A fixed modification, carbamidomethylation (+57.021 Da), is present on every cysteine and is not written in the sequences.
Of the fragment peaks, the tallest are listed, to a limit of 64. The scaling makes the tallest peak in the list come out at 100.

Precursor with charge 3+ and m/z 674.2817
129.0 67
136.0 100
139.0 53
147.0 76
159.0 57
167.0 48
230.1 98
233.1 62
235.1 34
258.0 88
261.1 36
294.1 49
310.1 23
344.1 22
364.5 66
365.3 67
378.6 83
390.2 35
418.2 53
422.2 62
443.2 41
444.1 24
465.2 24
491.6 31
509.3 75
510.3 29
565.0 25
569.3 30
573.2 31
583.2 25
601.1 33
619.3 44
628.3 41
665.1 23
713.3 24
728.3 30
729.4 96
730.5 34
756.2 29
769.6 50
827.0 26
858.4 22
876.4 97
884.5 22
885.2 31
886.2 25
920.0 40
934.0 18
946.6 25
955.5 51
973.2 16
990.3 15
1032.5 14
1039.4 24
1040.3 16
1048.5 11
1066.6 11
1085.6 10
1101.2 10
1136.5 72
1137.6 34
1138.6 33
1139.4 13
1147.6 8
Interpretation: [Delta:H(2)C(2)]-CACSNHEPYFGYSGAFK - 0.90
Modifications: an acetaldehyde adduct on the N-terminus
Monoisotopic mass: 2019.8244 Da
Error: -0.5 ppm
Protein's organism: Bos taurus
Residues whose order the peaks leave open: C1-A2, S4-N5, G11-Y12
Fragment annotation: [(136.0, "imm Y"), (147.0, "y1"), (159.0, "a1"), (230.1, "a2"), (258.0, "b2"), (294.1, "y2"), (310.1, "b5++"), (365.3, "y3"), (378.6, "b6++"), (390.2, "a3"), (418.2, "b3"), (422.2, "y4"), (443.2, "b7++"), (491.6, "b8++"), (509.3, "y5"), (510.3, "y5 iso1"), (569.3, "y10++"), (573.2, "b9++"), (601.1, "b5-H2O"), (729.4, "y7"), (730.5, "y7 iso1"), (756.2, "b6"), (858.4, "y8-H2O"), (876.4, "y8"), (885.2, "b7"), (1039.4, "y9"), (1040.3, "y9 iso1"), (1136.5, "y10"), (1137.6, "y10 iso1")]

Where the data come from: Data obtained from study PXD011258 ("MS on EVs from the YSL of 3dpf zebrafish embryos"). In terms of species, the sample is from Danio rerio. Embryos dissociated with collagenase I; exosomes isolated from supernatant by ultracentrifugation; GFP-trap enrichment; nanoLC C18 100 min gradient on Orbitrap Fusion, HCD with ion trap MS2. Peptides were produced with trypsin as the protease. MS2 spectra: HCD, acquired on LTQ Orbitrap. Fragment masses are of low resolution, good to about 0.5 m/z.